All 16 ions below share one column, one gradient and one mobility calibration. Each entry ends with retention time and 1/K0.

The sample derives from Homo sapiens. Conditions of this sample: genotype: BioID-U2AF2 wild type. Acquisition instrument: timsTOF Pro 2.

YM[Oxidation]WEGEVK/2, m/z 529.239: 45.0 min, 1/K0 0.898
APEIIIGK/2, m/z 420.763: 50.0 min, 1/K0 0.790
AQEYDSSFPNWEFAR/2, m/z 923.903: 76.1 min, 1/K0 1.119
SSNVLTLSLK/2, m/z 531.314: 62.9 min, 1/K0 0.894
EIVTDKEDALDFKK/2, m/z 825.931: 48.0 min, 1/K0 1.093
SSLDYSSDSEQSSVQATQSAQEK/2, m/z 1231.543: 44.8 min, 1/K0 1.289
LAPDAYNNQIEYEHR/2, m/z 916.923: 46.3 min, 1/K0 1.174
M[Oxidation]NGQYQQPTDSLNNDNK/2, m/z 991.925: 36.1 min, 1/K0 1.144
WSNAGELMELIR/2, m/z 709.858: 85.2 min, 1/K0 0.985
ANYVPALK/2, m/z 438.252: 47.4 min, 1/K0 0.846
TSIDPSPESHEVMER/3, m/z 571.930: 43.4 min, 1/K0 0.858
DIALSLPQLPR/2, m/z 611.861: 84.3 min, 1/K0 0.942
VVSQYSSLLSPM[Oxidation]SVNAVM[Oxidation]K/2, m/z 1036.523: 69.4 min, 1/K0 1.202
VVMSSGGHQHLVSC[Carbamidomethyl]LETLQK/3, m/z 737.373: 54.9 min, 1/K0 1.015
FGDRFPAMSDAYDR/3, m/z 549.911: 58.4 min, 1/K0 0.783
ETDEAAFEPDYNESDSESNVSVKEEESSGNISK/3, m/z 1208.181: 58.2 min, 1/K0 1.135